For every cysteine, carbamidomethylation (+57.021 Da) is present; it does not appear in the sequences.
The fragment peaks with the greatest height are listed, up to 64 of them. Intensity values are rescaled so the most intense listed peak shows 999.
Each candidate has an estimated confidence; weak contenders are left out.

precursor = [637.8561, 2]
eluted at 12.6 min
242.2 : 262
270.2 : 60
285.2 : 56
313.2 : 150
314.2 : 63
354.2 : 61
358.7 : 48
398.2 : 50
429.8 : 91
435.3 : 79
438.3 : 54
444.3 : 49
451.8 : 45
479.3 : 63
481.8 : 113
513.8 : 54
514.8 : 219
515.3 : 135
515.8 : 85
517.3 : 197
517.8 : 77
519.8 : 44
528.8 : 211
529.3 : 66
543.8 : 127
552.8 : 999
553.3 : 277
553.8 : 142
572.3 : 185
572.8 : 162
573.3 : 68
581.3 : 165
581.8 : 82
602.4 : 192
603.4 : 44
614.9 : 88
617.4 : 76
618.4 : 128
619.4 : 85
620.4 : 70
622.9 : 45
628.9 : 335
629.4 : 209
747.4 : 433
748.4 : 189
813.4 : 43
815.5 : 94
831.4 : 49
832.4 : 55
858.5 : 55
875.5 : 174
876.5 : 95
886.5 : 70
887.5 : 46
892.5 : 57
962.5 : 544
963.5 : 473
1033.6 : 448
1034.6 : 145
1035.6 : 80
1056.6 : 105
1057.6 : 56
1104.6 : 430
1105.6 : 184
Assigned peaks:
618.4 → y6
747.4 → y7 +E
875.5 → y8 +K
438.3 → y8 2+
962.5 → y9 +S
481.8 → y9 2+
1033.6 → y10 +A
517.3 → y10 2+
1104.6 → y11 +A
552.8 → y11 2+
602.4 → y12 2+ +V
242.2 → b3 +AVA
313.2 → b4 +A
813.4 → b8
1056.6 → b11 +SGV
528.8 → b11 2+
572.3 → b12 2+ +S
444.3 → y5-H2O
858.5 → y8-NH3
543.8 → y11-H2O 2+
285.2 → a4
628.9 → p-H2O 2+
748.4 → y7 isotope
876.5 → y8 isotope
1034.6 → y10 isotope
1057.6 → b11 isotope
1105.6 → y11 isotope
Match: AVAASKERSGVSL
Match confidence: 99%
Also possible: none
PTMs: none
Molecular formula: C53H95N17O19
Calculated monoisotopic mass: 1273.6990 Da
Precursor mass error: -1.1 ppm
Share of listed intensity explained: 62%
Cleavages seen: 10 of 12
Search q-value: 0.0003
Specificity: one end was not made by the enzyme
Order not fixed by the main ion series: S9-V11

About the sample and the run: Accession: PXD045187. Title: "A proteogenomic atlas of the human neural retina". Origin (species): Homo sapiens. Experimental condition: material: neural retina; clinical group: healthy (no visual impairment). The digestion used chymotrypsin. For these measurements the instrument was timsTOF Pro 2. Expect fragment mass errors of up to 0.5 m/z.